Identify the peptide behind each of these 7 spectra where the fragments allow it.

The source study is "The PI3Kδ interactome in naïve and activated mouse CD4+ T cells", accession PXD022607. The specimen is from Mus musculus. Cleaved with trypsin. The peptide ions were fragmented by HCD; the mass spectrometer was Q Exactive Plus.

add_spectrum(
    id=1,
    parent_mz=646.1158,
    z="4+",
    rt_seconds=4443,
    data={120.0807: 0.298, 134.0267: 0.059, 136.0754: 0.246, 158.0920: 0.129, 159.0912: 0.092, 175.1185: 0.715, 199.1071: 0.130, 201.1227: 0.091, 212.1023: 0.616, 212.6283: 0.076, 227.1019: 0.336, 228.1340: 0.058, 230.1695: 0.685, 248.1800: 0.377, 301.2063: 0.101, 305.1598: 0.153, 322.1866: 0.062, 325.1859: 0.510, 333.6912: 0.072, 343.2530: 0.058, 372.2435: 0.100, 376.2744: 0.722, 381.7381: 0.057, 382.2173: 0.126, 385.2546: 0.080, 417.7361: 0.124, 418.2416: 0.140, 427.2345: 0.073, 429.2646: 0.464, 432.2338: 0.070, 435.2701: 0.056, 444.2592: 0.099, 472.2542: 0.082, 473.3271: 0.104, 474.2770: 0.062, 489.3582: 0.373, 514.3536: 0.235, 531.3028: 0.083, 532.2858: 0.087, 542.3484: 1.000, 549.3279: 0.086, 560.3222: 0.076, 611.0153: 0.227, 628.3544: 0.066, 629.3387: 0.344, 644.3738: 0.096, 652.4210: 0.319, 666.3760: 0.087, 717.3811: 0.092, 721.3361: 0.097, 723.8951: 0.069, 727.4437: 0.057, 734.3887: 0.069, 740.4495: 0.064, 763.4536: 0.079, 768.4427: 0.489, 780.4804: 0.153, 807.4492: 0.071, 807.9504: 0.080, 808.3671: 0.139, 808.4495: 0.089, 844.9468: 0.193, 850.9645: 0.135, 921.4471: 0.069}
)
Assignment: no reliable match

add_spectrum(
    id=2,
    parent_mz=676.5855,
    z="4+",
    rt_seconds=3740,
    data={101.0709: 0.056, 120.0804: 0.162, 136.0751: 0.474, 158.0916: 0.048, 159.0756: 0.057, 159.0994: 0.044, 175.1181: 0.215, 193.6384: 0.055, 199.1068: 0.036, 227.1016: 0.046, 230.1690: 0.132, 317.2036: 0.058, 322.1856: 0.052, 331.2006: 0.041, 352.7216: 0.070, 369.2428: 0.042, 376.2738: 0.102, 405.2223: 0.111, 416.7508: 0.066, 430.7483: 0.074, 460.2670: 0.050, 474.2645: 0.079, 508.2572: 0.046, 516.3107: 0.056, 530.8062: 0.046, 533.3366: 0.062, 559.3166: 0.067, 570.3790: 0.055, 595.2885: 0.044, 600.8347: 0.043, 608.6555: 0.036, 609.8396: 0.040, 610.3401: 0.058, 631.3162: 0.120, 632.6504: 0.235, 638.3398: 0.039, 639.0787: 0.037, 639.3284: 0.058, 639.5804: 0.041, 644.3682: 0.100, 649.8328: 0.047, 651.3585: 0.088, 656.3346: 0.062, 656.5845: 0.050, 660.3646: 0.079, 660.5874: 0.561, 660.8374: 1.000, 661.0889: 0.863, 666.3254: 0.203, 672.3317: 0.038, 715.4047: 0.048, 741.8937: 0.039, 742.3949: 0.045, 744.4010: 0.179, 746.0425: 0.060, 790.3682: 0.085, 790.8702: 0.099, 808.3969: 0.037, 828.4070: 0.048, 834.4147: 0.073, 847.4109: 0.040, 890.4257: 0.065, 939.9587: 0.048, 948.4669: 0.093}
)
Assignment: [TMT6plex]-RFQAQSLGTTYVYDFPEM[Oxidation]FR at M+2 [probable, 95%]
Peak identities:
  101.0709 Imm-Q
  120.0804 Imm-F
  136.0751 Imm-Y
  158.0916 y1-17
  175.1181 y1
  193.6384 b1(2+)
  230.1690 whole tag
  322.1856 y2
  331.2006 b3(2+)
  405.2223 y3-64
  430.7483 b5(2+)
  474.2645 b6(2+)
  516.3107 b2-17
  530.8062 b7(2+)
  533.3366 b2
  559.3166 b8(2+)
  600.8347 b9-18(2+)
  609.8396 b9(2+)
  610.3401 b9(2+) M+1
  631.3162 y5-64
  644.3682 b3-17
  651.3585 b10-18(2+)
  660.3646 b10(2+)
  715.4047 b4-17
  741.8937 b11(2+)
  742.3949 b11(2+) M+1

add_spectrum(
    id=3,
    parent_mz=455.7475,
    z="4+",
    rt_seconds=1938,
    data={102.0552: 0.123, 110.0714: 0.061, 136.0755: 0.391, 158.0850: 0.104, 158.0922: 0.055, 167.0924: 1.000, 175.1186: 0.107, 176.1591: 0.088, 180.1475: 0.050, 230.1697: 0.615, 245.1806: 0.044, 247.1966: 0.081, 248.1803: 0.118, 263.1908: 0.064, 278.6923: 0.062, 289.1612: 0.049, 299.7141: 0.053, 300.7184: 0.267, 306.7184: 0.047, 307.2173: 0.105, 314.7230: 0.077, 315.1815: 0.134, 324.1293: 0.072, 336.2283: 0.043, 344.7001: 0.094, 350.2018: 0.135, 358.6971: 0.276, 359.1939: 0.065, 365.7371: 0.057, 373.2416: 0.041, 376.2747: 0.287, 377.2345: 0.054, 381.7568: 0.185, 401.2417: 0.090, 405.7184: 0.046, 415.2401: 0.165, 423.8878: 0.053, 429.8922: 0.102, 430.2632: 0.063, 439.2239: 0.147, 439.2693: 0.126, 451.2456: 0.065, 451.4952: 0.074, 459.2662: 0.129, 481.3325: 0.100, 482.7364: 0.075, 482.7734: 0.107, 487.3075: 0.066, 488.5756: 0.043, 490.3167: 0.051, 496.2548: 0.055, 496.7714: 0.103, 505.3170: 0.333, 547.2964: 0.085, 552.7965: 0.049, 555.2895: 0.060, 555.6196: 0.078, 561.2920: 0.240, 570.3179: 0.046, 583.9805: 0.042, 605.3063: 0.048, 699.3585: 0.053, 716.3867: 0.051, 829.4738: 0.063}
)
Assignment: [TMT6plex]-RGSGELYEH[Carbamidomethyl]EK[TMT6plex] [favoured, 75%]
Peak identities:
  102.0552 Imm-E
  110.0714 Imm-H
  136.0755 Imm-Y
  230.1697 whole tag
  350.2018 y3(2+)
  358.6971 b5(2+)
  376.2747 y1
  405.7184 y4-18(2+)
  415.2401 b6(2+)
  439.2239 b9(3+)
  451.2456 parent-18(4+)
  451.4952 parent-17(4+)
  487.3075 y2-18
  496.2548 y5(2+)
  496.7714 b7(2+)
  505.3170 y2
  552.7965 y6(2+)
  561.2920 b8(2+)
  570.3179 b4-17
  699.3585 b5-17
  716.3867 b5
  829.4738 b6

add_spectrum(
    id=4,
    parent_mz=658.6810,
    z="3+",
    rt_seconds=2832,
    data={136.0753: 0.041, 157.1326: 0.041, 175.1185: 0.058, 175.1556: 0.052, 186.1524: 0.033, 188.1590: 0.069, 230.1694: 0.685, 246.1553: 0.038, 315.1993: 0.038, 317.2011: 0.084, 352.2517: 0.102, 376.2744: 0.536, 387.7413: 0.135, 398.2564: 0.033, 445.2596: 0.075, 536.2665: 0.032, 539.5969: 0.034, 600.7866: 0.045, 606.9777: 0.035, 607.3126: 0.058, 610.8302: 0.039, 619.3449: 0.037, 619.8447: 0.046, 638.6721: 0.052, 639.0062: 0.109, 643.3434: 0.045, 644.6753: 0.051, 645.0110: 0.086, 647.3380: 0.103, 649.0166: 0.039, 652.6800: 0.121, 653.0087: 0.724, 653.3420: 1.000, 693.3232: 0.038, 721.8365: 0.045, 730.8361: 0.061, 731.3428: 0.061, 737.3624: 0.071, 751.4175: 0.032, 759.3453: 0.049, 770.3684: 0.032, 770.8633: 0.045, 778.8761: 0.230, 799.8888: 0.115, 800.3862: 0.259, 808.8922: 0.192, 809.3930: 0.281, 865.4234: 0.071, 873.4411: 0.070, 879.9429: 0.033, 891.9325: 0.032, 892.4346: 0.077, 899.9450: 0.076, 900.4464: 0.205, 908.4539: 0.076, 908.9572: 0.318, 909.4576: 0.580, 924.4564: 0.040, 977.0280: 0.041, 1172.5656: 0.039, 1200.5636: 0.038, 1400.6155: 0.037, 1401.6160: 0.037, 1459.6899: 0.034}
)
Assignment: [TMT6plex]-SQYEQLAEQNRK[TMT6plex], carrying a sodium ion in place of a proton (+21.982 Da) at an undetermined site [probable, 90%]
Peak identities:
  136.0753 Imm-Y
  230.1694 whole tag
  315.1993 y3-17(2+)
  317.2011 b1
  376.2744 y1
  387.7413 y4(2+)
  445.2596 b2
  610.8302 y8-17(2+)
  619.3449 y8(2+)
  619.8447 y8(2+) M+1
  652.6800 parent-18(3+)
  653.0087 parent-17(3+)
  653.3420 parent-17(3+) M+1
  737.3624 b4
  799.8888 b11(2+)
  865.4234 b5
  1172.5656 a8
  1200.5636 b8

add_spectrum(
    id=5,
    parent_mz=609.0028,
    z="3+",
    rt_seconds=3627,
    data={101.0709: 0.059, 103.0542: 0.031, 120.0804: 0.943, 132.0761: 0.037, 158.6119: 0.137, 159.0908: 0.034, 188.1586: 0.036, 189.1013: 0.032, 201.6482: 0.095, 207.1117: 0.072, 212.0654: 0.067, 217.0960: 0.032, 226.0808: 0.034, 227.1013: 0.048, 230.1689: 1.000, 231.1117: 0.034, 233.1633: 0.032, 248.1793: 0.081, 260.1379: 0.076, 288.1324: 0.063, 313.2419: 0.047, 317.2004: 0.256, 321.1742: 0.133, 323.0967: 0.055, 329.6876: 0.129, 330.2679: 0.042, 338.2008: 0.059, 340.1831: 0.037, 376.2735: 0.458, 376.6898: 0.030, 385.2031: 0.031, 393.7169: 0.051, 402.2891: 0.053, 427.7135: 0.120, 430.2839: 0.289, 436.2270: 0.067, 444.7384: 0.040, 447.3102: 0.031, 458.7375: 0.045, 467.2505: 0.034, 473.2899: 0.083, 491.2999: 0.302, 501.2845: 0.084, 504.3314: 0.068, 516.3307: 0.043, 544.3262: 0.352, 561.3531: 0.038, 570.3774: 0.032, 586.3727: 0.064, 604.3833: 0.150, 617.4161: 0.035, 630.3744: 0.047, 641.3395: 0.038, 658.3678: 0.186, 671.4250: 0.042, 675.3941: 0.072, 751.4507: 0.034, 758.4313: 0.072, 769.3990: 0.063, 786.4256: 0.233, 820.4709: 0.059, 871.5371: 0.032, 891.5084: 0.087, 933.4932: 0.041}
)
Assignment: unidentified

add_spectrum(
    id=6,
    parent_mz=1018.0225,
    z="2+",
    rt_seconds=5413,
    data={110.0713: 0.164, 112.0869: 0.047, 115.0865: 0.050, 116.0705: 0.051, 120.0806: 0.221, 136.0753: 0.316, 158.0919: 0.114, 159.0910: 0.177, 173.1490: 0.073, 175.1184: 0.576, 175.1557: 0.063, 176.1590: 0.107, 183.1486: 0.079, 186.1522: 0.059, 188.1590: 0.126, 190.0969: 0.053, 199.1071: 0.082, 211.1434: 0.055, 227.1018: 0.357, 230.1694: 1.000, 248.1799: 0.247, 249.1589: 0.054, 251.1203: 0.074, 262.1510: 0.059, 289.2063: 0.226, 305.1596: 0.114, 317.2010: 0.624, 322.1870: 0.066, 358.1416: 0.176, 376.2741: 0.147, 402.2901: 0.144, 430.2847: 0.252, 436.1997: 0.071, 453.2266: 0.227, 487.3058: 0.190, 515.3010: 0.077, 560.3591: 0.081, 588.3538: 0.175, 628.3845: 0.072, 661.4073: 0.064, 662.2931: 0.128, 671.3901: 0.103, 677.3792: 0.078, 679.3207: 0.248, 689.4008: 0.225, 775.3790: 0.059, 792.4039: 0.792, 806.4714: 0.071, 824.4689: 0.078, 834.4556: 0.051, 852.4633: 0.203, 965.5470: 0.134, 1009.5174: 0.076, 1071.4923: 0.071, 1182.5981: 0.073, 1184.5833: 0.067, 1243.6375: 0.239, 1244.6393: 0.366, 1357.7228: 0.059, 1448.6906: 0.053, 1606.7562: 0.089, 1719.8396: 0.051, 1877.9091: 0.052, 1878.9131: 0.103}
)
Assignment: [TMT6plex]-SLGTTYIYDIPEMFR [secure, 99%]
Peak identities:
  112.0869 Imm-R-17
  120.0806 Imm-F
  136.0753 Imm-Y
  158.0919 y1-17
  175.1184 y1
  183.1486 int IP-28
  199.1071 int PE-28
  211.1434 int IP
  227.1018 int PE
  230.1694 whole tag
  289.2063 a1
  305.1596 y2-17
  317.2010 b1
  322.1870 y2
  358.1416 int PEM
  402.2901 a2
  430.2847 b2
  436.1997 y3-17
  453.2266 y3
  487.3058 b3
  560.3591 a4
  588.3538 b4
  661.4073 a5
  662.2931 y5-17
  671.3901 b5-18
  679.3207 y5
  689.4008 b5
  775.3790 y6-17
  792.4039 y6
  824.4689 a6
  834.4556 b6-18
  852.4633 b6
  965.5470 b7
  1243.6375 b9
  1244.6393 b9 M+1

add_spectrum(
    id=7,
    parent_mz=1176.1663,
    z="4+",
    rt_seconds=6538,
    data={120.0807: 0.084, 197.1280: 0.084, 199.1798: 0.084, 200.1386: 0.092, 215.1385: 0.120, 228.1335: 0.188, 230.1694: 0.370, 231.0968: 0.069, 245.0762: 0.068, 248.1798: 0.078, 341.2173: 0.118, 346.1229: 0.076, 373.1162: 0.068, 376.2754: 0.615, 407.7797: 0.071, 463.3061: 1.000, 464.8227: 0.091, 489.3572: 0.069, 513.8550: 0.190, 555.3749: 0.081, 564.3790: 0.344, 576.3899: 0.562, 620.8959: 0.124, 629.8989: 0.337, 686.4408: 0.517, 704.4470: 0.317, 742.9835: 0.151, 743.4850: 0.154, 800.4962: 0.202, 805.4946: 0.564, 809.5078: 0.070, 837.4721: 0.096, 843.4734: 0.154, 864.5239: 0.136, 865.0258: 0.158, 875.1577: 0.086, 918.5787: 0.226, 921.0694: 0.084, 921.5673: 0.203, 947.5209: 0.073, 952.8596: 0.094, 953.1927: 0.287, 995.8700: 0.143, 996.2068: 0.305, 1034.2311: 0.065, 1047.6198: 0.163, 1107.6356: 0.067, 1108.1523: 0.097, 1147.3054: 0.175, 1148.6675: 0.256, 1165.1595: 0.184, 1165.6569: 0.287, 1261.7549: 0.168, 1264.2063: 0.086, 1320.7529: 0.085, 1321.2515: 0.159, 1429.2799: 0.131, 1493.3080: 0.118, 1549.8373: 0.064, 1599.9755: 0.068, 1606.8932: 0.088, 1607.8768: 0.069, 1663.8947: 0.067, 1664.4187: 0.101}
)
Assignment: [TMT6plex]-K[TMT6plex]NLLVTMLIDQLC[Carbamidomethyl]GRDPTLTDELLNILTELTQLSK[TMT6plex] at M+2 [favoured, 65%] / [TMT6plex]-K[TMT6plex]NLLVTMLIDQLC[Carbamidomethyl]GRDPTLTDELLN[Deamidated]ILTELTQLSK[TMT6plex] at M+1 [outside chance, 35%]
The 1 Da shift has two readings: isotope or deamidation.
Peak identities (best match):
  197.1280 int TL-18
  200.1386 int NL-28
  215.1385 int TL
  228.1335 int NL
  230.1694 whole tag
  231.0968 int TE
  245.0762 int DE
  341.2173 int NLL
  346.1229 int TDE
  376.2754 y1
  407.7797 b3(2+)
  463.3061 y2
  513.8550 b5(2+)
  555.3749 b6-18(2+)
  564.3790 b6(2+)
  576.3899 y3
  620.8959 b7-18(2+)
  629.8989 b7(2+)
  686.4408 b8(2+)
  704.4470 y4
  742.9835 b9(2+)
  743.4850 b9(2+) M+1
  800.4962 b10(2+)
  805.4946 y5
  864.5239 b11(2+)
  865.0258 b11(2+) M+1
  918.5787 y6
  921.0694 b12(2+)
  921.5673 b12(2+) M+1
  952.8596 b21(3+)
  953.1927 b21(3+) M+1
  995.8700 b22(3+)
  996.2068 b22(3+) M+1
  1034.2311 y25(3+)
  1047.6198 y7
  1107.6356 b15(2+)
  1148.6675 y8
  1165.1595 b16(2+)
  1165.6569 b16(2+) M+1
  1261.7549 y9
  1264.2063 b18(2+)
  1320.7529 b19(2+)
  1321.2515 b19(2+) M+1
  1493.3080 b22(2+)
  1549.8373 b23(2+)
  1599.9755 b10